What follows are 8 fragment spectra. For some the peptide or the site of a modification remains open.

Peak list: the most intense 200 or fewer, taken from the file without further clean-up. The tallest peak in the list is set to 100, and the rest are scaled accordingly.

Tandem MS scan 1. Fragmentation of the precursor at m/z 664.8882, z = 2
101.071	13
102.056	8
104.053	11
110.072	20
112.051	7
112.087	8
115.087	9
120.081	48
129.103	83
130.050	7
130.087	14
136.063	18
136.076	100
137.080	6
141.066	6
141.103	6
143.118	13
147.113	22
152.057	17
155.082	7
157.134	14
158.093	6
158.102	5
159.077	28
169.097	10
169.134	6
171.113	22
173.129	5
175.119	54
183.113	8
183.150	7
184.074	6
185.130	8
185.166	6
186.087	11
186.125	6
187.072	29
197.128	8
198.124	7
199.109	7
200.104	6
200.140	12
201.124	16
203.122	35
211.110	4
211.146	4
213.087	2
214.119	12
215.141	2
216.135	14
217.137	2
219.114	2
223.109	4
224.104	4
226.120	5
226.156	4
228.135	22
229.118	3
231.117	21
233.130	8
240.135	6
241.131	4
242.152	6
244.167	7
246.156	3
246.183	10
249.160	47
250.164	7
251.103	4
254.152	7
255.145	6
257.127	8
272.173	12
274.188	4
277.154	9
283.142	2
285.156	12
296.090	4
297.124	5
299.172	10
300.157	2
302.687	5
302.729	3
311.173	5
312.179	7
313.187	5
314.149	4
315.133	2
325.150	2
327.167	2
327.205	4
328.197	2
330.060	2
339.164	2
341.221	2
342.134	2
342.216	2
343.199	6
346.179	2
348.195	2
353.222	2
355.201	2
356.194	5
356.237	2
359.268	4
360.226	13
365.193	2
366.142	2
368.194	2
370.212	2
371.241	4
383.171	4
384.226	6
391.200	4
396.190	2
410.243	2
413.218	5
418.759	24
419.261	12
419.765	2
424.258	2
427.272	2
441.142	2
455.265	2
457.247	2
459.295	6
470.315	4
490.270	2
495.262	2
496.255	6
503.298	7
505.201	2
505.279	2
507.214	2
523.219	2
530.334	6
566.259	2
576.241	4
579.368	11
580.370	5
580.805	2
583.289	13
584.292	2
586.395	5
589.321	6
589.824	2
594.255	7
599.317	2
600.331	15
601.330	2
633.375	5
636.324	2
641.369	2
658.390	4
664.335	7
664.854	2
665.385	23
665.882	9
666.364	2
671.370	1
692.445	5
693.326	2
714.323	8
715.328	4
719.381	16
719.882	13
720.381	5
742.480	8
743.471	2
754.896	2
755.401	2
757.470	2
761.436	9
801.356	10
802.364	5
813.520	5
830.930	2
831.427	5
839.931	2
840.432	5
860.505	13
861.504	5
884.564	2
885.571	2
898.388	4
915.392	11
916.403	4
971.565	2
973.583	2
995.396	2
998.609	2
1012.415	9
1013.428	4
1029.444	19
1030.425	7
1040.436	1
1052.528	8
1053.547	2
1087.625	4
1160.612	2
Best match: VAANIVQYVVPR
How sure: confident
Competing matches: none close
From protein: Glycine rich protein (het-c, Q7RW88)
Species: Neurospora crassa
What each peak is: 136.076 immonium Y, 175.119 y1, 171.113 b2, 143.118 a2, 860.505 y7, 101.071 immonium Q, 272.173 y2, 761.436 y6, 112.087 immonium R-NH3, 158.093 y1-NH3, 137.080 immonium Y isotope, 242.152 b3, 255.145 y2-NH3, 861.504 y7 isotope, 633.375 y5, 356.194 b4, 371.241 y3, 1087.625 y9, 470.315 y4, 339.164 b4-NH3, 973.583 y8, 328.197 a4

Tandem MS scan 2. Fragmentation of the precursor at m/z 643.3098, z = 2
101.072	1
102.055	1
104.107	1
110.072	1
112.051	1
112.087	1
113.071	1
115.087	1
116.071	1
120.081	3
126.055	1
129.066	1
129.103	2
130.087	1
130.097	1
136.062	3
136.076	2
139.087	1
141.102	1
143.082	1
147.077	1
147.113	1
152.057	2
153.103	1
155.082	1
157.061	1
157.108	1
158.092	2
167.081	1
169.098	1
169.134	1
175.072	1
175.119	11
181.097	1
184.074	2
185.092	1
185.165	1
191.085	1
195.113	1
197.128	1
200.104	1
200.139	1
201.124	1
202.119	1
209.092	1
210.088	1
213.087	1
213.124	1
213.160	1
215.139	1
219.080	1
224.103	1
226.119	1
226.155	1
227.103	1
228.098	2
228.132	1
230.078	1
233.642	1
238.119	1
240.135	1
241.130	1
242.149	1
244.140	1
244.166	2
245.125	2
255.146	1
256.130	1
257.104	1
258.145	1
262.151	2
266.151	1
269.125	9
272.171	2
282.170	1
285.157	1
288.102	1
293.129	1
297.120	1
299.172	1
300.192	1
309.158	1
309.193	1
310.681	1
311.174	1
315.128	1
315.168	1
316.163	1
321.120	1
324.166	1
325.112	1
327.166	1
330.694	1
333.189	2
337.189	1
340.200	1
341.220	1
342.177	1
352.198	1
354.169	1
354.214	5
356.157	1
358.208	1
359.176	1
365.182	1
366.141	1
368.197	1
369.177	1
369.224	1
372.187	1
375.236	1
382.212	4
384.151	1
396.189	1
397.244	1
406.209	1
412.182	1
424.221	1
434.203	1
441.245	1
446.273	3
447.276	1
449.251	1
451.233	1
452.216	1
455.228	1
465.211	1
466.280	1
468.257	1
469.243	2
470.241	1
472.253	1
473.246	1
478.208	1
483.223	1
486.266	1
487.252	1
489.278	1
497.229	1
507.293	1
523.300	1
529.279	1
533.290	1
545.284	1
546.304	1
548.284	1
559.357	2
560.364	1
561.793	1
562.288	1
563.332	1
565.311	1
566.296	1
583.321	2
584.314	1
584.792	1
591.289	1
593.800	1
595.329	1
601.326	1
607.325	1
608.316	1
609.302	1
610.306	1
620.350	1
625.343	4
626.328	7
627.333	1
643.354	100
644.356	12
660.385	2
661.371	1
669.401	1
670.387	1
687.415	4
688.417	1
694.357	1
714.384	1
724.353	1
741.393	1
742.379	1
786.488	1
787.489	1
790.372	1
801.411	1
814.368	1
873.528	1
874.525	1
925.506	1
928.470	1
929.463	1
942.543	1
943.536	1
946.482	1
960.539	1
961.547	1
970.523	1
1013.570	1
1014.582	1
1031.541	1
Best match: SSAS(ph)SVQILASR
How sure: likely
Competing matches: SSASS(ph)VQILASR [unlikely]
The peaks do not settle the modification site.
From protein: Patatin-like phospholipase domain-containing protein (NCU09407, Q7S285)
Species: Neurospora crassa
What each peak is under the best match: 175.119 y1, 687.415 y6, 446.273 y4, 333.189 y3, 559.357 y5, 262.151 y2, 228.098 b3-H2O, 158.092 y1-NH3, 245.125 y2-NH3, 112.087 immonium R-NH3, 157.061 b2-H2O, 786.488 y7, 688.417 y6 isotope, 101.072 immonium Q, 175.072 b2, 147.077 a2, 157.108 y1-H2O, 670.387 y6-NH3, 591.289 y11-NH3^2, 942.543 y9-H3PO4, 1013.570 y10-H3PO4, 315.128 b4-H3PO4, 742.379 b8-H3PO4, 315.168 SVQ internal, 560.364 y5 isotope, 244.140 y2-H2O, 787.489 y7 isotope, 447.276 y4 isotope, 316.163 y3-NH3, 669.401 y6-H2O, 507.293 y10-H3PO4^2, 341.220 VQI internal, 1014.582 y10-H3PO4 isotope

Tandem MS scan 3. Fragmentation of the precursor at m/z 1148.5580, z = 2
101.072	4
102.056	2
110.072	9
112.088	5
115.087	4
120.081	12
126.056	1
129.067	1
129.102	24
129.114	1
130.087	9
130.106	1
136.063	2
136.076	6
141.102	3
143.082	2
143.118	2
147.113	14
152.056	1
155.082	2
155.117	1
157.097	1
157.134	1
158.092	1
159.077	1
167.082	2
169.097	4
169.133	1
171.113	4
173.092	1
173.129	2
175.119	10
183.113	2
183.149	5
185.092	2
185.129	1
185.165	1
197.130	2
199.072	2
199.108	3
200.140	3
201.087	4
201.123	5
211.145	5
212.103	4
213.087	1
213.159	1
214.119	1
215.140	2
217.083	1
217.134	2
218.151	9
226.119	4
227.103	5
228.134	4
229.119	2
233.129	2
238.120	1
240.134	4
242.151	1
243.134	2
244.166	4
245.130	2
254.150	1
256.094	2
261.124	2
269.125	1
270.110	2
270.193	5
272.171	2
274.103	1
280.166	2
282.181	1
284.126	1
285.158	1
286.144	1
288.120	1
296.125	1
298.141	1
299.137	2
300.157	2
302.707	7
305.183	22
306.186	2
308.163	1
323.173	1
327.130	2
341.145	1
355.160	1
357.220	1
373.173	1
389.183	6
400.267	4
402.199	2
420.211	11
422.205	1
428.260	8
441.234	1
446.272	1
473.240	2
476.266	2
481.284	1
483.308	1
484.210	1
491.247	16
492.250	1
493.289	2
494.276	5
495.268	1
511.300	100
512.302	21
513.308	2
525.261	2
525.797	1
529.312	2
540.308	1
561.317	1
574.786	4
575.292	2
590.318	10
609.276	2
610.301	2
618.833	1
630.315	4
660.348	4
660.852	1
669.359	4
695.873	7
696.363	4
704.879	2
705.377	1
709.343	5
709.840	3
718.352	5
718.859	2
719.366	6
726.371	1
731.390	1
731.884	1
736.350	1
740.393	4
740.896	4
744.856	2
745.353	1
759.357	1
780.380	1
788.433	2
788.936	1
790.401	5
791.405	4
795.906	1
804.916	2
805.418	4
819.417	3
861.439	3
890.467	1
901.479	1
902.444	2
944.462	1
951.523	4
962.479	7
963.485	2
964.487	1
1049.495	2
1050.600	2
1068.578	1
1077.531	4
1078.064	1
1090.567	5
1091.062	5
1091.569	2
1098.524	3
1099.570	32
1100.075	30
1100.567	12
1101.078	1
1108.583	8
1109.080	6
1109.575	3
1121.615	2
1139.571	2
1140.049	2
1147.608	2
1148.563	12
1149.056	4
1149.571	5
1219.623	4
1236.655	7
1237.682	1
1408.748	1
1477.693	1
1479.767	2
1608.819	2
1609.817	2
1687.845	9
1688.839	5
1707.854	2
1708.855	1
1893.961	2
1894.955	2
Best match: RLSAT(ph)PITEVADTAAEVADSAK
How sure: confident
Competing matches: none close
From protein: AMP-activated protein kinase glycogen-binding domain-containing protein (NCU06247, Q7SBR0)
Species: Neurospora crassa
What each peak is: 511.300 b5-H3PO4, 1099.570 precursor-H3PO4^2, 1100.075 precursor-H3PO4^2 isotope, 129.102 y1-H2O, 305.183 y3, 512.302 b5-H3PO4 isotope, 491.247 y5, 147.113 y1, 1100.567 precursor-H3PO4^2 2nd isotope, 1148.563 precursor^2, 420.211 y4, 590.318 y6, 1687.845 y17, 130.087 y1-NH3, 218.151 y2, 428.260 b4, 962.479 y10, 1236.655 b12-H3PO4, 719.366 y7, 709.343 b13-H2O^2, 201.123 y2-NH3, 1688.839 y17 isotope, 270.193 b2, 183.149 PI-CO internal, 718.352 b13^2, 211.145 PI internal, 112.088 immonium R-NH3, 790.401 y8, 669.359 b13-H3PO4^2, 740.393 b15-H3PO4^2, 201.087 AE internal, 171.113 VA internal, 951.523 b9-H3PO4, 1077.531 y11, 400.267 a4, 1149.056 precursor^2 isotope, 791.405 y8 isotope, 1219.623 b11, 574.786 y12^2, 740.896 b15-H3PO4^2 isotope, 115.087 AA-CO internal, 709.840 b13-H2O^2 isotope, 200.140 y2-H2O, 861.439 y9, 819.417 b7, 199.072 DT-H2O internal, 197.130 IT-H2O internal, 609.276 b5, 215.140 IT internal, 270.110 ADT-H2O internal, 473.240 y5-H2O, 143.118 VA-CO internal, 804.916 b16-H3PO4^2, 1049.495 b9, 744.856 b14-H2O^2, 155.082 TA-H2O internal, 610.301 b11^2, 902.444 b8-H2O, 1609.817 b16-H3PO4 isotope, 963.485 y10 isotope, 1894.955 b19-H3PO4 isotope, 718.859 b13^2 isotope, 256.094 ADS-H2O internal, 143.082 AA internal, 1140.049 precursor-NH3^2, 102.056 immonium E, 1608.819 b16-H3PO4, 402.199 y4-H2O, 300.157 EVA internal, 575.292 y12^2 isotope, 1050.600 b10-H3PO4, 704.879 b14-H3PO4^2, 1121.615 b11-H3PO4, 1139.571 precursor-H2O^2, 229.119 EV internal, 513.308 b5-H3PO4 2nd isotope, 1479.767 b15-H3PO4, 1893.961 b19-H3PO4, 306.186 y3 isotope, 540.308 PITEV internal, 173.092 TA internal, 129.114 a1, 492.250 y5 isotope, 159.077 SA internal, 705.377 b14-H3PO4^2 isotope, 1101.078 precursor-H3PO4^2 3rd isotope, 274.103 ADS internal, 217.083 DT internal, 745.353 b14-H2O^2 isotope, 373.173 TAAE internal, 1477.693 y15, 130.106 y1-H2O isotope, 441.234 PITE internal, 1408.748 b14-H3PO4, 288.120 ADT internal, 561.317 b11-H3PO4^2, 964.487 y10 2nd isotope, 780.380 b15-H2O^2, 944.462 y10-H2O, 357.220 b3, 795.906 y16^2, 618.833 b12-H3PO4^2

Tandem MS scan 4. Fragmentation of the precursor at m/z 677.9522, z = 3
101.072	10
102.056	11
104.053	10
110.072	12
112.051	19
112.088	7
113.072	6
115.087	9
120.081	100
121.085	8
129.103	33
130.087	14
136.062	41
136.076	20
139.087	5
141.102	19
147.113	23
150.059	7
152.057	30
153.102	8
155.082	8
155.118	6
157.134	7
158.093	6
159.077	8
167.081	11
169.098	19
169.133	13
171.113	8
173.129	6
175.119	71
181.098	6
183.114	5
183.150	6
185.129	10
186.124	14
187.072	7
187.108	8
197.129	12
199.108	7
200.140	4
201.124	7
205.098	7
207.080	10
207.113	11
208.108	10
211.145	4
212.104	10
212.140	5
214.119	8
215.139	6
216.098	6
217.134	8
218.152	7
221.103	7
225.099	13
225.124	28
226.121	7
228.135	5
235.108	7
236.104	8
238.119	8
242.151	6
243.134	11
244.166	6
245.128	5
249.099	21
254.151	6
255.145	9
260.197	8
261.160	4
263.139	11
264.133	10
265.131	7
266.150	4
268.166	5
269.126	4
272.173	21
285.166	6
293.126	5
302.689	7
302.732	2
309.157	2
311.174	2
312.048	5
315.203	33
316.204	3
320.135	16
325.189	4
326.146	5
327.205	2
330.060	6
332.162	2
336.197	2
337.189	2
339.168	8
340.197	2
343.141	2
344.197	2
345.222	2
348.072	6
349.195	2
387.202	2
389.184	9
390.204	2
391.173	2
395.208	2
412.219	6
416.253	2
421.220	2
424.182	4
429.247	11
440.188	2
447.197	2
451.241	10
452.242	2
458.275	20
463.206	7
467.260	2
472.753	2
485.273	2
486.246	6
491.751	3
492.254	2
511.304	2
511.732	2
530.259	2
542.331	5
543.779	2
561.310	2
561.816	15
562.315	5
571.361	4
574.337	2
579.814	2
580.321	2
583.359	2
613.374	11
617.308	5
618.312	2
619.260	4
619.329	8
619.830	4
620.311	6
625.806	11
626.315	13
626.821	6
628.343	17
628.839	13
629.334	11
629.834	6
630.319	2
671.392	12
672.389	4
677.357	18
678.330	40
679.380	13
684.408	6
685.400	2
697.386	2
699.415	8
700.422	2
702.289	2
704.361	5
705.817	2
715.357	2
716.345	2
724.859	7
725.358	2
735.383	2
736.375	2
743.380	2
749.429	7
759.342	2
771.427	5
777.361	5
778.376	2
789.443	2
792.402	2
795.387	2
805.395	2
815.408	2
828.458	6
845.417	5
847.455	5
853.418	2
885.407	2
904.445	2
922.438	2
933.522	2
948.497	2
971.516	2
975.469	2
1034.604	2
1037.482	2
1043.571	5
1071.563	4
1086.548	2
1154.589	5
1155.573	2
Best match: (ac)-SLFGS(ph)S(ph)PPNDGSAALNPAK
How sure: probable
Competing matches: (ac)-S(ph)LFGSS(ph)PPNDGSAALNPAK [unlikely]
The peaks do not settle the modification site.
From protein: Sorting nexin mvp1 (vsp-1, Q7SB97)
Species: Neurospora crassa
What each peak is under the best match: 120.081 immonium F, 315.203 y3, 129.103 y1-H2O, 225.124 b2-H2O, 147.113 y1, 130.087 y1-NH3, 626.315 y13^2, 102.056 a1, 429.247 y4, 613.374 y6, 243.134 b2, 121.085 immonium F isotope, 218.152 y2, 201.124 y2-NH3, 828.458 y9, 684.408 y7, 626.821 y13^2 isotope, 215.139 a2, 412.219 y4-NH3, 216.098 GSA internal, 542.331 y5, 771.427 y8, 1154.589 y12, 617.308 y13-H2O^2, 200.140 y2-H2O, 325.189 LNP internal, 424.182 PPND internal, 316.204 y3 isotope, 309.157 PPN internal, 390.204 b3

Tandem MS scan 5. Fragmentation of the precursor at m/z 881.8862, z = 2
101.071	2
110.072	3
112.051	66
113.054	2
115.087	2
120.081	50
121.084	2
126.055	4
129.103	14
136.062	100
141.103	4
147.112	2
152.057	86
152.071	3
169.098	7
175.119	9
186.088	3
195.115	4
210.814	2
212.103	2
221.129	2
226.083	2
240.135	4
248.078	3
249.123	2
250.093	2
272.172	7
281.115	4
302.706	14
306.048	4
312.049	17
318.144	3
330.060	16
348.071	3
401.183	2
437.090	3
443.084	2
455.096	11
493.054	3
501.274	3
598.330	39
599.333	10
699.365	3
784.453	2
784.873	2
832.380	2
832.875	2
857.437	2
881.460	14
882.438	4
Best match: STFT(ph)STSNSATPPQTR
How sure: unlikely
Competing matches: STFTS(ph)TSNSATPPQTR [unlikely]; STFTSTS(ph)NSATPPQTR [unlikely]; STFTST(ph)SNSATPPQTR [unlikely]
The peaks do not settle the modification site.
What each peak is under the best match: 120.081 immonium F, 598.330 y5, 599.333 y5 isotope, 175.119 y1, 318.144 b3-H2O, 699.365 y6, 501.274 y4, 121.084 immonium F isotope, 857.437 y8, 101.071 immonium Q

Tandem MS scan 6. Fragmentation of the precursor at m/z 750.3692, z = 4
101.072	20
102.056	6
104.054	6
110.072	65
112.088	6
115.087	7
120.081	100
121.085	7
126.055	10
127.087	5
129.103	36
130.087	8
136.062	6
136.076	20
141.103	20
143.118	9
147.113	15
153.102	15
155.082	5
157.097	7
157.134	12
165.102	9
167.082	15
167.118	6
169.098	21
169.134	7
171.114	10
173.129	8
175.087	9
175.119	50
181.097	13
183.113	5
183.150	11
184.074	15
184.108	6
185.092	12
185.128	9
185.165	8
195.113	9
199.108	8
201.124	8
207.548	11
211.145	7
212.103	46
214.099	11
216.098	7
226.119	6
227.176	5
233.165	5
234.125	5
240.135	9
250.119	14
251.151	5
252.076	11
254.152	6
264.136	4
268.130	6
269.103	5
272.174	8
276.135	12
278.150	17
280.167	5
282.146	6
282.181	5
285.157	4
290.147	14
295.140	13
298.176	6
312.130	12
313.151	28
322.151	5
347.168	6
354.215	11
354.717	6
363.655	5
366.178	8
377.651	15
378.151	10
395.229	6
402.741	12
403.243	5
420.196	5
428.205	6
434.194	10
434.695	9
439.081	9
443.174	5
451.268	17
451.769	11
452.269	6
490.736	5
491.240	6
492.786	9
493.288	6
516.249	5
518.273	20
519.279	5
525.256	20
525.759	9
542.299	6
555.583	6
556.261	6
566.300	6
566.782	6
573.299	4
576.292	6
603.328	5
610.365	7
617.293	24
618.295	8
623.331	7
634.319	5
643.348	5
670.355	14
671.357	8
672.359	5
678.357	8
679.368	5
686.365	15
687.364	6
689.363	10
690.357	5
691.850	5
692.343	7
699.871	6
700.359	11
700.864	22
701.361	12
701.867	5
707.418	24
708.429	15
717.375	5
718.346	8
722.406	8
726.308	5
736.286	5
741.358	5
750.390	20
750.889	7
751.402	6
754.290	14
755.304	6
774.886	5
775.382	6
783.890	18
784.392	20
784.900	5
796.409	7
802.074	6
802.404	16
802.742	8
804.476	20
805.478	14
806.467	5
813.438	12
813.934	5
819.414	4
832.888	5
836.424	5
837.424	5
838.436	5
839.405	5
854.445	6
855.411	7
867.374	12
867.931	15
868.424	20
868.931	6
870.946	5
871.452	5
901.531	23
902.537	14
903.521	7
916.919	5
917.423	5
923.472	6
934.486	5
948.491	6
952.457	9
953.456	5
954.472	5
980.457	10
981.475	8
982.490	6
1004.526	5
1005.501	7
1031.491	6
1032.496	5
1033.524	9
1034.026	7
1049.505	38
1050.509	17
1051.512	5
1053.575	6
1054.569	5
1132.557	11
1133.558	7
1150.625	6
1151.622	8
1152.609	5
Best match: LAPNTPPSLFQPAPSHIT(ph)PPHTPTEDR
How sure: likely
Competing matches: LAPNTPPSLFQPAPS(ph)HITPPHTPTEDR [unlikely]
The peaks do not settle the modification site.
From protein: Trehalose phosphate synthase (NCU00793, Q7SFT8)
Species: Neurospora crassa
What each peak is under the best match: 120.081 immonium F, 110.072 immonium H, 175.119 y1, 1049.505 y9, 313.151 PNT internal, 617.293 y5, 101.072 immonium Q, 525.256 y9^2, 784.392 y14-H3PO4^2 isotope, 868.424 y23^3, 783.890 y14-H3PO4^2, 1050.509 y9 isotope, 867.931 y16-H3PO4^2, 670.355 PPSLFQ internal, 290.147 y2, 295.140 PNT-H2O internal, 157.134 a2, 1132.557 y10-H3PO4, 525.759 y9^2 isotope, 185.128 b2, 952.457 y8, 671.357 PPSLFQ internal isotope, 618.295 y5 isotope, 718.346 y6, 121.085 immonium F isotope, 1133.558 y10-H3PO4 isotope, 1005.501 y18-H3PO4^2, 855.411 y7, 395.229 PPSL internal, 282.146 PPS internal, 112.088 immonium R-NH3, 1031.491 y9-H2O, 566.782 y10-H3PO4^2, 542.299 PPSLF internal, 555.583 y14^3, 428.205 y7^2, 102.056 immonium E, 167.118 b2-H2O, 298.176 PSL internal, 1051.512 y9 2nd isotope, 784.900 y14-H3PO4^2 2nd isotope, 280.167 PSL-H2O internal, 516.249 y9-H2O^2, 832.888 y14^2, 322.151 PSH internal, 691.850 y12-H3PO4^2, 916.919 y16^2, 603.328 PAPSHI internal, 953.456 y8 isotope, 672.359 PPSLFQ internal 2nd isotope, 1032.496 y9-H2O isotope, 282.181 b3, 917.423 y16^2 isotope, 819.414 b16-H2O^2, 264.136 PPS-H2O internal

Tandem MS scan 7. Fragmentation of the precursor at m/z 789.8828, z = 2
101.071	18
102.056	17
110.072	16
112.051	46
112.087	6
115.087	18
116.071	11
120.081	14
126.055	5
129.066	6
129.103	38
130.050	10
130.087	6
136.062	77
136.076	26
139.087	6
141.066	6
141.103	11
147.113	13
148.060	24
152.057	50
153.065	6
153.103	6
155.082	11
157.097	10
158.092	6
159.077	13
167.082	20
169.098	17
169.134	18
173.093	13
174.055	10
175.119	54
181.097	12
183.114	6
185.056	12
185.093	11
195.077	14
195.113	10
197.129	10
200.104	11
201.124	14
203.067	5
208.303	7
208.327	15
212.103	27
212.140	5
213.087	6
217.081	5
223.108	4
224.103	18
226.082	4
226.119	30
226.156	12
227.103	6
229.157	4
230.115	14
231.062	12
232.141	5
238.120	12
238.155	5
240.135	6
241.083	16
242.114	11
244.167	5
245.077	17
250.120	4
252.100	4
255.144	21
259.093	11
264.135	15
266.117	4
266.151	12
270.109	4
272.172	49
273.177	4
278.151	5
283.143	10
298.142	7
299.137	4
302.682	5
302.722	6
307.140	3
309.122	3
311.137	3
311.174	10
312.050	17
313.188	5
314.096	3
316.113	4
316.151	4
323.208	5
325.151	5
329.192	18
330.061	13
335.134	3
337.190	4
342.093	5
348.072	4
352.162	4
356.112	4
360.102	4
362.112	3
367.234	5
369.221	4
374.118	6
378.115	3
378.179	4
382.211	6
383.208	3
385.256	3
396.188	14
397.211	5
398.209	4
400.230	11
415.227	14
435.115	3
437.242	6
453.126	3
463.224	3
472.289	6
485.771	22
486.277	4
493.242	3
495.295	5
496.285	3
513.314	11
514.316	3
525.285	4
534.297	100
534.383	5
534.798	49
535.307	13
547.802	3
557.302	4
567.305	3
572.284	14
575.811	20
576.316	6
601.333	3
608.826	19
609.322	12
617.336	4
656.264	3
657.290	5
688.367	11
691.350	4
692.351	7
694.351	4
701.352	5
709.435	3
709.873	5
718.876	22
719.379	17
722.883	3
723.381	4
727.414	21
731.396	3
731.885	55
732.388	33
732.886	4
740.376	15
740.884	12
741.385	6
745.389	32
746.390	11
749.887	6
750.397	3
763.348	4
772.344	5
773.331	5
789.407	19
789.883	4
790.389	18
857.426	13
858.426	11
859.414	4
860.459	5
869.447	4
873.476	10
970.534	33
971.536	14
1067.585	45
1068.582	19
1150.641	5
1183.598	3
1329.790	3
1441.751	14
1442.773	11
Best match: ATGTT(ph)PPKGSESIPR
How sure: probable
Competing matches: none close
From protein: Serine/threonine protein kinase (stk-39, Q7SBS5)
Species: Neurospora crassa
What each peak is: 534.297 y10^2, 175.119 y1, 534.798 y10^2 isotope, 272.172 y2, 1067.585 y10, 970.534 y9, 745.389 y7, 212.103 b3-H2O, 485.771 y9^2, 255.144 y2-NH3, 575.811 y11-H3PO4^2, 1068.582 y10 isotope, 102.056 immonium E, 230.115 b3, 971.536 y9 isotope, 173.093 b2, 688.367 y6, 155.082 b2-H2O, 746.390 y7 isotope, 873.476 y8, 576.316 y11-H3PO4^2 isotope, 112.087 immonium R-NH3, 158.092 y1-NH3, 472.289 y4, 437.242 y8^2, 323.208 PPK internal, 397.211 b9-H3PO4^2, 273.177 y2 isotope, 486.277 y9^2 isotope, 525.285 y10-H2O^2, 789.883 precursor^2, 385.256 y3, 601.333 y5

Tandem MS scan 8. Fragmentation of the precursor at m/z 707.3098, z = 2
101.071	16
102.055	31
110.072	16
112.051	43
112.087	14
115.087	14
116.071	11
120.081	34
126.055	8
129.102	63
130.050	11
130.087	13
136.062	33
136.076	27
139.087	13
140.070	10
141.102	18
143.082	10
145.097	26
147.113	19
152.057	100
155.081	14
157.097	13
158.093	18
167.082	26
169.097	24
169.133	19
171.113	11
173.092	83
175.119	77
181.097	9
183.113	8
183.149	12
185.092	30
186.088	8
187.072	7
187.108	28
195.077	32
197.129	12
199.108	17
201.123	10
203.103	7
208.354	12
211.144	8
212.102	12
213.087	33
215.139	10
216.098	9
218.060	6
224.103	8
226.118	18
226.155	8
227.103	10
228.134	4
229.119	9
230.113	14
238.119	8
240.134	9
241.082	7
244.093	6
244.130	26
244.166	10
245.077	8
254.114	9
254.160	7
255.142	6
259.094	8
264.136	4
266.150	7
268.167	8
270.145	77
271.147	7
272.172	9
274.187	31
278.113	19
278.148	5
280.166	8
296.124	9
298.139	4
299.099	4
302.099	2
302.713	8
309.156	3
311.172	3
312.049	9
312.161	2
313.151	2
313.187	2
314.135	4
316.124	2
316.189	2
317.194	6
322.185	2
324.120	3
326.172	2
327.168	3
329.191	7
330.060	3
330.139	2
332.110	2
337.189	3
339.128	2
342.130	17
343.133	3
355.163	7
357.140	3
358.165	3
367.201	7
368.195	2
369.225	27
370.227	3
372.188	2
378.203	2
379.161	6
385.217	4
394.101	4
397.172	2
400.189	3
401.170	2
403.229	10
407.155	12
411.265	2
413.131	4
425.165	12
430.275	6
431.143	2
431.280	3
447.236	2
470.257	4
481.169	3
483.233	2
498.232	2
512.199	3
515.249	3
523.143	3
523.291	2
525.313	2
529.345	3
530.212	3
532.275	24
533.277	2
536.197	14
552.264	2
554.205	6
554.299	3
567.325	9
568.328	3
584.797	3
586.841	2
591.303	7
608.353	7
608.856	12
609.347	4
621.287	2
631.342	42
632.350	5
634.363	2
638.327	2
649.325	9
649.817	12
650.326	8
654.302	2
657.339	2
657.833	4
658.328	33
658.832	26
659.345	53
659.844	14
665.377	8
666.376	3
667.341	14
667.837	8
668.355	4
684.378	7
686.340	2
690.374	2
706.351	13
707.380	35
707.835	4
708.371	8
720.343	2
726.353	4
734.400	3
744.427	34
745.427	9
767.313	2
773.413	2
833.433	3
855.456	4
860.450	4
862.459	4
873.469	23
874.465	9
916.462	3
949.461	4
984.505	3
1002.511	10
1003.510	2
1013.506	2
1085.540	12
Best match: ETT(ph)EEIVEEVR
How sure: likely
Competing matches: ET(ph)TEEIVEEVR [unlikely]
The peaks do not settle the modification site.
From protein: Uncharacterized protein (NCU01597, Q1K563)
Species: Neurospora crassa
What each peak is under the best match: 175.119 y1, 631.342 y5, 744.427 y6, 658.328 precursor-H3PO4^2, 213.087 b2-H2O, 274.187 y2, 102.055 a1, 658.832 precursor-H3PO4^2 isotope, 532.275 y4, 873.469 y7, 158.093 y1-NH3, 112.087 immonium R-NH3, 1085.540 y9-H3PO4, 1002.511 y8, 403.229 y3, 745.427 y6 isotope, 874.465 y7 isotope, 203.103 a2, 632.350 y5 isotope, 855.456 y7-H2O, 394.101 b3-H2O, 385.217 y3-H2O, 314.135 b3-H3PO4, 984.505 y8-H2O, 515.249 y4-NH3, 523.143 b4-H2O, 533.277 y4 isotope, 1003.510 y8 isotope

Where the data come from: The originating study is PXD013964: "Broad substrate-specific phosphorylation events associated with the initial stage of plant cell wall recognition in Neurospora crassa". Sample origin: Neurospora crassa. Protease for the digest: trypsin. Instrument: Q Exactive.